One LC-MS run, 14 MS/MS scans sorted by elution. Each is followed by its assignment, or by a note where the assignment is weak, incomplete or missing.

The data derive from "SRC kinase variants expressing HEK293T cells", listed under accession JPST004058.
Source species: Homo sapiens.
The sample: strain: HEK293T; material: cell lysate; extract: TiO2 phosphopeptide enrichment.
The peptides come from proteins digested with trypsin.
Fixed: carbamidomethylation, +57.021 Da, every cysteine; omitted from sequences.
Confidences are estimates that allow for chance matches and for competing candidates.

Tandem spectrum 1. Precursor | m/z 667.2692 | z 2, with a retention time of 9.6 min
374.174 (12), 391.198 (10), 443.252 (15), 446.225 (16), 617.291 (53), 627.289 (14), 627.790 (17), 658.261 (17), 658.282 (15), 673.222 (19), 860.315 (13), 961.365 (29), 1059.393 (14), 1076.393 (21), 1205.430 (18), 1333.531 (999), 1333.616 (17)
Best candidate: KEDTY(+79.97)PEESR
How sure: probable, 90%
Identified fragments: y3-NH3+ 374.174; y3+ 391.198; y5+ 617.291; parent-H2O++ 658.261; y6+ 860.315; y7+ 961.365; y8+ 1076.393; y9+ 1205.430; parent+ 1333.531

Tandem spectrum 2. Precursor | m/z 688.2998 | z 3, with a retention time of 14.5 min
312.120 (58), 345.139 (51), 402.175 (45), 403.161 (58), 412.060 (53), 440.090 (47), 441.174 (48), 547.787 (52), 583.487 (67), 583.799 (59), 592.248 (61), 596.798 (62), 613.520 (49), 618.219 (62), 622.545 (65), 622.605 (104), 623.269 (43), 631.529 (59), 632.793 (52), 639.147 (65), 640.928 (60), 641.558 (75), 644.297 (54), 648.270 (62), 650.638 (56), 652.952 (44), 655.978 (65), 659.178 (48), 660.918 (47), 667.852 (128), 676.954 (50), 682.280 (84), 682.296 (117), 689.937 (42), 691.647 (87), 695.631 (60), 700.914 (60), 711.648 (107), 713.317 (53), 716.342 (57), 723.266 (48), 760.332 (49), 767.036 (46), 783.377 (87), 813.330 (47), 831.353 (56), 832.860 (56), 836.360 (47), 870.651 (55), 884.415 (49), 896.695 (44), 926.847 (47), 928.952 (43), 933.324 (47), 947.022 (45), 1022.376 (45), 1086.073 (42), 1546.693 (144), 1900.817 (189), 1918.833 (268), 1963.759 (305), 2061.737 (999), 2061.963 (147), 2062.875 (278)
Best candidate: GSQEDDPAATQRPPS(+79.97)NGGAK
How sure: likely, 70%
Competing matches: GSQEDDPAAT(+79.97)QRPPSNGGAK [unlikely, 20%]
The fragments leave the site open.
Identified fragments for the first candidate: y11-H3PO4++ 547.787; parent-H2O+++ 682.296; y14++ 716.342; b15-H3PO4++ 760.332; y16++ 831.353; y15+ 1546.693; y18-H2O+ 1900.817; y18+ 1918.833; parent+ 2062.875

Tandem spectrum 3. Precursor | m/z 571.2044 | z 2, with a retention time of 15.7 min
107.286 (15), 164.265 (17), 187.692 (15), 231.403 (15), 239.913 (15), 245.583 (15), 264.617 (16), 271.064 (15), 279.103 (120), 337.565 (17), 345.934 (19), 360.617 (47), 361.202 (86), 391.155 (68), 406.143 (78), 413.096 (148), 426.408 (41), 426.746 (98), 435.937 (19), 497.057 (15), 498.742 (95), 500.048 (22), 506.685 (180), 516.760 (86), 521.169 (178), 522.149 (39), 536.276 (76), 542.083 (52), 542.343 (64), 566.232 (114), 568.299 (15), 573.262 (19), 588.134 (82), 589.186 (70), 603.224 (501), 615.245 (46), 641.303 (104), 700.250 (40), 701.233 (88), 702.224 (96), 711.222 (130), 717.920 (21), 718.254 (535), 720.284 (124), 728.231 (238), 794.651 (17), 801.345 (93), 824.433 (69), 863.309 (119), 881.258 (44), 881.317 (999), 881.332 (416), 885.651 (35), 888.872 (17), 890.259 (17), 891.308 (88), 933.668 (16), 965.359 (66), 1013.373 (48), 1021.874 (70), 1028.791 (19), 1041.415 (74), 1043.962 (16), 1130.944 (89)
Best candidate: EMYDY(+79.97)QGR
How sure: confident, 99%
Identified fragments: b3-H2O+ 406.143; y7++ 506.685; b4-H2O+ 521.169; y4+ 603.224; y5-H2O+ 700.250; y5-NH3+ 701.233; y5+ 718.254; y6-H2O+ 863.309; y6+ 881.317

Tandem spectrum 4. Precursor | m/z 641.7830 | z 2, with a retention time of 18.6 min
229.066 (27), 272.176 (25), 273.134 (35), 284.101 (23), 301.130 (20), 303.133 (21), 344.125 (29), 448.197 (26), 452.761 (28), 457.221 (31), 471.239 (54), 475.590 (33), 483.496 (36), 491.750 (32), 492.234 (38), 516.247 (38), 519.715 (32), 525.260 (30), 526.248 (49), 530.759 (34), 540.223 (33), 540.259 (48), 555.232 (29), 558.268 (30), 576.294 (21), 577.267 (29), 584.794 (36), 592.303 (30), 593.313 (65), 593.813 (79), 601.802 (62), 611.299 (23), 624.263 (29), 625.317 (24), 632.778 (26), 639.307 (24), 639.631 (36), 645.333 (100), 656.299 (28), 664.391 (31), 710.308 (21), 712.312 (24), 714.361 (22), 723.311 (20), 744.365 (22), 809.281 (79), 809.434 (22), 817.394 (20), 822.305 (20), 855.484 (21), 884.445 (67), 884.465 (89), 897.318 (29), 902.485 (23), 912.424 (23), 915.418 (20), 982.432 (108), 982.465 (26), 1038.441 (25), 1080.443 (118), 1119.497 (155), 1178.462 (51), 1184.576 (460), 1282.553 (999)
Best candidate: YHGLS(+79.97)PSSQAR
How sure: probable, 90%
Competing matches: YHGLSPS(+79.97)SQAR [unlikely, 5%]
The fragments leave the site open.
Identified fragments for the first candidate: a2+ 273.134; b2+ 301.130; b4+ 471.239; b5-H3PO4+ 540.259; parent-H2O++ 632.778; y6+ 645.333; y7-H3PO4+ 714.361; b7+ 822.305; y9-H3PO4+ 884.465; y9+ 982.432; y10+ 1119.497; parent+ 1282.553

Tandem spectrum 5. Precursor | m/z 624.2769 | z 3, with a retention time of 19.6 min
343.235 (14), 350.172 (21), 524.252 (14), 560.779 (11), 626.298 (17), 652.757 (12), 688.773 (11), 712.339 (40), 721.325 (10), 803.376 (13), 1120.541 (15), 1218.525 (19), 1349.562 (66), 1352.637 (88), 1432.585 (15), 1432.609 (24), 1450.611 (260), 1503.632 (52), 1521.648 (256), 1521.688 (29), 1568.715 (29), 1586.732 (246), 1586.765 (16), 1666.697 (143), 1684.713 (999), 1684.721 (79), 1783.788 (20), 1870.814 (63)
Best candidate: SVYATMGDHENRS(+79.97)PVK
How sure: probable, 90%
Identified fragments: y3+ 343.235; b3+ 350.172; y10-H3PO4++ 560.779; y11-H3PO4++ 626.298; y13-H3PO4++ 712.339; y10-H3PO4+ 1120.541; y10+ 1218.525; y11+ 1349.562; y12-H3PO4+ 1352.637; y12-H2O+ 1432.609; y12+ 1450.611; y13-H2O+ 1503.632; y13+ 1521.648; y14-H3PO4+ 1586.732; y14-H2O+ 1666.697; y14+ 1684.713; y15+ 1783.788; parent+ 1870.814

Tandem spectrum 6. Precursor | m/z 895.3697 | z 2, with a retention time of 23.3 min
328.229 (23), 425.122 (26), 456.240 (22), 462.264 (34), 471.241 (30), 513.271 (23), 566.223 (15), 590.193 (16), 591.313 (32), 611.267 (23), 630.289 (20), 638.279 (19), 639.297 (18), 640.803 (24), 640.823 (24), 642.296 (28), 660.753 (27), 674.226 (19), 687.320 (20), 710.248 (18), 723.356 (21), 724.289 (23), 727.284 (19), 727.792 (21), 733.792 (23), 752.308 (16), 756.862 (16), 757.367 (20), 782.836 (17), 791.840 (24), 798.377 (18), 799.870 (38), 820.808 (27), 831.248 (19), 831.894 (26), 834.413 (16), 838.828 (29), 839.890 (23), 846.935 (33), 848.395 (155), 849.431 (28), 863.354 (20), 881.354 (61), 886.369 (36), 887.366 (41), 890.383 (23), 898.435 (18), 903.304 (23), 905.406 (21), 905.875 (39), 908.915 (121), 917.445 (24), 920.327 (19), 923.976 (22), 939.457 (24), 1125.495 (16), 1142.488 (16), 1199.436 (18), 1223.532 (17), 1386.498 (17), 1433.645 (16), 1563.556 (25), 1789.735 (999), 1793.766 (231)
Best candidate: LLEDSEESS(+79.97)EETVSR
How sure: possible, 45%
Competing matches: LLEDSEES(+79.97)SEETVSR [possible, 40%]
The fragments leave the site open.
Identified fragments for the first candidate: a3+ 328.229; y4+ 462.264; b4+ 471.241; y5+ 591.313; y11-H3PO4++ 611.267; b6+ 687.320; y14++ 838.828; parent-H2O++ 886.369; y7+ 887.366; b10+ 1199.436; y13+ 1563.556; parent+ 1789.735

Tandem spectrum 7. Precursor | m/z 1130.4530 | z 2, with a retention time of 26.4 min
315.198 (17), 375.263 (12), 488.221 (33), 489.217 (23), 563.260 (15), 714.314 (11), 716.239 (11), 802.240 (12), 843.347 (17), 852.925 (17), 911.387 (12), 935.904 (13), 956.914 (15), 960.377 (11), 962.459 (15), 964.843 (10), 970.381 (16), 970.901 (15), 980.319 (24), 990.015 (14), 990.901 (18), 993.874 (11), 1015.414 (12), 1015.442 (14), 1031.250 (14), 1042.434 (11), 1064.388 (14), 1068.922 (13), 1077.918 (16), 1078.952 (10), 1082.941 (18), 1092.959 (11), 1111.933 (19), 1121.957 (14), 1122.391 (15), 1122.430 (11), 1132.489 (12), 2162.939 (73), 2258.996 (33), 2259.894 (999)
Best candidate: MQDIPEETES(+79.97)RDGEAVASES
How sure: possible, 50%
Competing matches: MQDIPEET(+79.97)ESRDGEAVASES [unlikely, 30%]; MQDIPEETESRDGEAVAS(+79.97)ES [unlikely, 5%]
The fragments leave the site open.
Identified fragments for the first candidate: b4+ 488.221; y6+ 563.260; b6+ 714.314; b7+ 843.347; b19-H2O++ 1068.922; b19++ 1077.918

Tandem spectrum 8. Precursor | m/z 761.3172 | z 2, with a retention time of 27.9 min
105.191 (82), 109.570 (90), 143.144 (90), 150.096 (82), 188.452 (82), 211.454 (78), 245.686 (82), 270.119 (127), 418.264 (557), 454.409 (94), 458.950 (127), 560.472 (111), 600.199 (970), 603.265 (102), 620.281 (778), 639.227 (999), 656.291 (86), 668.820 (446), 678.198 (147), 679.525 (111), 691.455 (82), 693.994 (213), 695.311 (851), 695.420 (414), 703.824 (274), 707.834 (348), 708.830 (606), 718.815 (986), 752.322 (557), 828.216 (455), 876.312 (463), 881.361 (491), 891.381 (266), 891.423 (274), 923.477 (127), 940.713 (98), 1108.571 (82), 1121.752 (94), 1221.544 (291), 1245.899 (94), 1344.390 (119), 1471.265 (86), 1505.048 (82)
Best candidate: SPSS(+79.97)CNDLYATVK
How sure: possible, 45%
Competing matches: SPS(+79.97)SCNDLYATVK [unlikely, 25%]; S(+79.97)PSSCNDLYATVK [unlikely, 20%]
The fragments leave the site open.
Identified fragments for the first candidate: y4+ 418.264; y11-H3PO4++ 620.281; y12-H3PO4++ 668.820; parent-H2O++ 752.322; b7+ 828.216; y8+ 923.477

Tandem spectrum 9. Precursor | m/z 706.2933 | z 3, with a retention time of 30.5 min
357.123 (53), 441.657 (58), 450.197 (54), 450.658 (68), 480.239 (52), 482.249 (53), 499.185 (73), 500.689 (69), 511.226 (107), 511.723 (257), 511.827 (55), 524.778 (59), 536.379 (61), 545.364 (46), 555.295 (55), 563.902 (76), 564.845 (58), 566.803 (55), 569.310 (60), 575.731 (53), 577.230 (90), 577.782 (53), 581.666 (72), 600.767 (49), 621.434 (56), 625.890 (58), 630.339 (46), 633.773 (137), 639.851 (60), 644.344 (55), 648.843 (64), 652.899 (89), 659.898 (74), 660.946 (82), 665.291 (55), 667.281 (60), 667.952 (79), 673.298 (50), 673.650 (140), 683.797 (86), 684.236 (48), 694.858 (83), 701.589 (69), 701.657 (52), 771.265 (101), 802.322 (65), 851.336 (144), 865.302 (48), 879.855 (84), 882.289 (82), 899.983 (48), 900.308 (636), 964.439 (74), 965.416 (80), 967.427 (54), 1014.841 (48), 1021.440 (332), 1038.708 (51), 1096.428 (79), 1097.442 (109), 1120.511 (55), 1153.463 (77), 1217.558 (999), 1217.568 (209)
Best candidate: RSDS(+79.97)ASSEPVGIY(+79.97)QGFEK
How sure: possible, 45%
Competing matches: RSDSAS(+79.97)SEPVGIY(+79.97)QGFEK [unlikely, 30%]; RS(+79.97)DSASSEPVGIY(+79.97)QGFEK [unlikely, 25%]
The fragments leave the site open.
Identified fragments for the first candidate: internal-IY(+79.97) 357.123; b8-H2O++ 441.657; b9-H3PO4++ 450.197; b8++ 450.658; y4+ 480.239; b9++ 499.185; y8++ 511.226; b11++ 577.230; y10-NH3++ 600.767; b12++ 633.773; y11-NH3++ 665.291; b7-H3PO4+ 673.298; b6+ 684.236; b7+ 771.265; b8-H3PO4+ 802.322; y6+ 851.336; y15++ 879.855; b8-H2O+ 882.289; b8+ 900.308; y8+ 1021.440; b10+ 1096.428; y9+ 1120.511; b11+ 1153.463; y10+ 1217.558

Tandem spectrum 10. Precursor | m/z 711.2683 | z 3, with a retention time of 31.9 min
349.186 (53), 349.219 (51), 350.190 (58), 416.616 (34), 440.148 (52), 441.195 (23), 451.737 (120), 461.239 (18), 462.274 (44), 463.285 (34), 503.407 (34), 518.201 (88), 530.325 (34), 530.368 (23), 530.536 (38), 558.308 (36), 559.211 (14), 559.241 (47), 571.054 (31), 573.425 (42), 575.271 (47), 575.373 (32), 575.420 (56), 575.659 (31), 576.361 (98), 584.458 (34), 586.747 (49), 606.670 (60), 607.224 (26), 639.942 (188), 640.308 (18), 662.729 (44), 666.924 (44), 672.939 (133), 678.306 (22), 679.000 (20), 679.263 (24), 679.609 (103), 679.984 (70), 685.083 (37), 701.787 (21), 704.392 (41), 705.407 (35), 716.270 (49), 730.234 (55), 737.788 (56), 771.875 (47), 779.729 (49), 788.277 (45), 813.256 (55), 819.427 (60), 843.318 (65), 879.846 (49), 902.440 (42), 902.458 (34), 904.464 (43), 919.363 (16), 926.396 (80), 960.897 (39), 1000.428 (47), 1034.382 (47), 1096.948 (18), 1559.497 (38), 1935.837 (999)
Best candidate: NDREYDS(+79.97)GDT(+79.97)DEIIAMK
How sure: possible, 50%
Competing matches: NDREY(+79.97)DSGDT(+79.97)DEIIAMK [possible, 40%]; NDREY(+79.97)DS(+79.97)GDTDEIIAMK [unlikely, 5%]
The fragments leave the site open.
Identified fragments for the first candidate: y3+ 349.186; y8-H3PO4++ 451.737; y4+ 462.274; y10++ 586.747; y6+ 704.392; b12-H3PO4++ 730.234; y7+ 819.427; b14-H3PO4++ 843.318; y8-H3PO4+ 902.458; b8-H3PO4+ 919.363; y8+ 1000.428; b9-H3PO4+ 1034.382

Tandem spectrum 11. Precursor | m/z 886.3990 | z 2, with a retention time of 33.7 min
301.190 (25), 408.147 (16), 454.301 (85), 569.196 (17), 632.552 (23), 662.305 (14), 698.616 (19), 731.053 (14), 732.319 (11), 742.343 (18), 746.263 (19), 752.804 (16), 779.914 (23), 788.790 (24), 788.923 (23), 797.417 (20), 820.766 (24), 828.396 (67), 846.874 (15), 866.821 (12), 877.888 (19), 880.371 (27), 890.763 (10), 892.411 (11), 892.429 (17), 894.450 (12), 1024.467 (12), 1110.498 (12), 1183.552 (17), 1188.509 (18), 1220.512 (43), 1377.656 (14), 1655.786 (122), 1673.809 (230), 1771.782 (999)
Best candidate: RAS(+79.97)PGLSMPSSS(+79.97)PPIK
How sure: likely, 70%
Competing matches: RAS(+79.97)PGLSMPSS(+79.97)SPPIK [unlikely, 10%]; RAS(+79.97)PGLSMPS(+79.97)SSPPIK [unlikely, 10%]
The fragments leave the site open.
Identified fragments for the first candidate: y4+ 454.301; b6+ 662.305; b7-NH3+ 732.319; parent-NH3++ 877.888; b8+ 880.371; y8+ 892.411; y10+ 1110.498; b12-H3PO4+ 1220.512; y13+ 1377.656; parent+ 1771.782

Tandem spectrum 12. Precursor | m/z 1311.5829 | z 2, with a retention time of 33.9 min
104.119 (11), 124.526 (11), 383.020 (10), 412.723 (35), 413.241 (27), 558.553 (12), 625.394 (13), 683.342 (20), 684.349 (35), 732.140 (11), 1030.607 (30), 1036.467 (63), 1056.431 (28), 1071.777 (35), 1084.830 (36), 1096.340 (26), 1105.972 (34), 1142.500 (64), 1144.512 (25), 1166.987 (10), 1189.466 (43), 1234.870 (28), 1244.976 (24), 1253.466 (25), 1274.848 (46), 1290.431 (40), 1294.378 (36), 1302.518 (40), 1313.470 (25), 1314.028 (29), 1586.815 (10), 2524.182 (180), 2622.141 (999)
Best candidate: VEAIVIS(+79.97)DEETDVSDEQPQGPER
How sure: possible, 45%
Competing matches: VEAIVISDEET(+79.97)DVSDEQPQGPER [unlikely, 10%]; anything else [possible, 45%]
The fragments leave the site open.
Identified fragments for the first candidate: b4+ 413.241; b6+ 625.394; y6+ 683.342; b9+ 1036.467; y10+ 1142.500; parent+ 2622.141

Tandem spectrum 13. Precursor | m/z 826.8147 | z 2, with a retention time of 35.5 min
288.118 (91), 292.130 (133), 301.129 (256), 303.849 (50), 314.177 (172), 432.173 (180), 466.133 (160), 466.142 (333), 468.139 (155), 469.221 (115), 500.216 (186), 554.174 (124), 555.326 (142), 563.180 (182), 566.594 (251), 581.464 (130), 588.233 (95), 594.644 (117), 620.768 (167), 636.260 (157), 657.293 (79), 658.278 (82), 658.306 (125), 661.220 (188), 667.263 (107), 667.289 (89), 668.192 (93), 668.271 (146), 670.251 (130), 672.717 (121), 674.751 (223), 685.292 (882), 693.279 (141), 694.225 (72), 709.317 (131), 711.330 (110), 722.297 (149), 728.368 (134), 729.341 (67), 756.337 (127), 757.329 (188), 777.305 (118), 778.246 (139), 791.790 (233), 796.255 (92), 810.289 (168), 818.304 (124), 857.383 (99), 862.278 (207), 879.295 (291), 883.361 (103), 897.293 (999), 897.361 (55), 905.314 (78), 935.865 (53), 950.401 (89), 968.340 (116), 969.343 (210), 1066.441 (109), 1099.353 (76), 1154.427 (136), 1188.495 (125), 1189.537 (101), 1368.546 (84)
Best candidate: SEAPNWATQDSGFY(+79.97)
How sure: confident, 98%
Identified fragments: b3+ 288.118; internal-SGF 292.130; internal-TQDS 432.173; y3+ 466.133; internal-APNW 469.221; a6+ 657.293; b6-H2O+ 667.289; y5+ 668.192; b6-NH3+ 668.271; b6+ 685.292; b7+ 756.337; y6-H2O+ 778.246; y6+ 796.255; parent-NH3++ 818.304; b8+ 857.383; y7-H2O+ 879.295; y7+ 897.293; y8+ 968.340; y9+ 1154.427

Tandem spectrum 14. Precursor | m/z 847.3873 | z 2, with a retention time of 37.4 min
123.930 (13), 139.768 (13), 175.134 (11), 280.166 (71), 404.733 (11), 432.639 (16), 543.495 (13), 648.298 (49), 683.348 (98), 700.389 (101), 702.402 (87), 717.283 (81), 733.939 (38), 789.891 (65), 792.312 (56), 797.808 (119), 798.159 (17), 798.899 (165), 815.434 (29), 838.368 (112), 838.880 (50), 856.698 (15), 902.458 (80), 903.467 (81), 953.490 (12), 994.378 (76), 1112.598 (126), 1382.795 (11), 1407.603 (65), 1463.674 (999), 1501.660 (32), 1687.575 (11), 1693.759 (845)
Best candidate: TEPSS(+79.97)PLSDPSDIIR
How sure: likely, 70%
Competing matches: TEPS(+79.97)SPLSDPSDIIR [unlikely, 20%]
The fragments leave the site open.
Identified fragments for the first candidate: y13-H3PO4++ 683.348; y6+ 700.389; b7+ 792.312; y7+ 815.434; parent-H2O++ 838.368; parent-NH3++ 838.880; y8+ 902.458; y8+ isotope 903.467; b9+ 994.378; y10+ 1112.598; y13+ 1463.674; b14-H2O+ 1501.660; parent+ 1693.759